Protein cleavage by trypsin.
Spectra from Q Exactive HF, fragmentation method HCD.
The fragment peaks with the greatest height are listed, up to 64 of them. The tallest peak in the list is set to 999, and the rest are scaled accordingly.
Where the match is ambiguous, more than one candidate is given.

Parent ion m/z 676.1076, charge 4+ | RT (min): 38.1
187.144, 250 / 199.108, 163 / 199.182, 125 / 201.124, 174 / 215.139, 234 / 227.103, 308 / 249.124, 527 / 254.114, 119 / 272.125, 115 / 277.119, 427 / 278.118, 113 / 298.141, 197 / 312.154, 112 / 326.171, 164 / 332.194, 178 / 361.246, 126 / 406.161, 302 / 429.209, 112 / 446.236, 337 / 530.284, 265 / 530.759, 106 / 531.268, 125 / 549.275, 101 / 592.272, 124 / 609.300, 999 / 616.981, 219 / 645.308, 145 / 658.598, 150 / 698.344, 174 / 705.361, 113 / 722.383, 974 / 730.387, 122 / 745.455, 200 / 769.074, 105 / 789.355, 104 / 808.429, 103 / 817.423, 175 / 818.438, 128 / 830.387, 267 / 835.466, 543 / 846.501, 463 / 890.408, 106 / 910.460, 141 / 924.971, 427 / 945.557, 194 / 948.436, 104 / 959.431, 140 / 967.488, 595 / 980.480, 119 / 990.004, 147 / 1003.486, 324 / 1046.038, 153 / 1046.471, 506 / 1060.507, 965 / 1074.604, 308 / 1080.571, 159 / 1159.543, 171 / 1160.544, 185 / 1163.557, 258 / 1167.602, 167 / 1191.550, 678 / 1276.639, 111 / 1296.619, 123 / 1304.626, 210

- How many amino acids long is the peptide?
  24 residues in total.

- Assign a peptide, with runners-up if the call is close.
  APEVTILEPLKDVHLSEGQDAHFR - confident, 99%

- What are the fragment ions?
  530.284 is y4, 645.308 is y5, 830.387 is y7, 959.431 is y8, 1046.471 is y9, 1159.543 is y10, 1296.619 is y11, 698.344 is y12++, 924.971 is y16++, 616.981 is y16+++, 1046.038 is y18++, 769.074 is y20+++, 298.141 is b3, 980.480 is y17-H2O++, 835.466 is b8-H2O, 326.171 is internal-PEV, 1160.544 is y10 M+1
Likely co-fragmented peptide: ITFRPDSADGMLLYNGQK, charge 3, m/z 676.01; its peaks: 215.139 is b2, 332.194 is y3, 446.236 is y4, 609.300 is y5, 722.383 is y6, 730.387 is b6, 817.423 is b7, 1003.486 is b9, 1060.507 is b10, 1191.550 is b11, 1304.626 is b12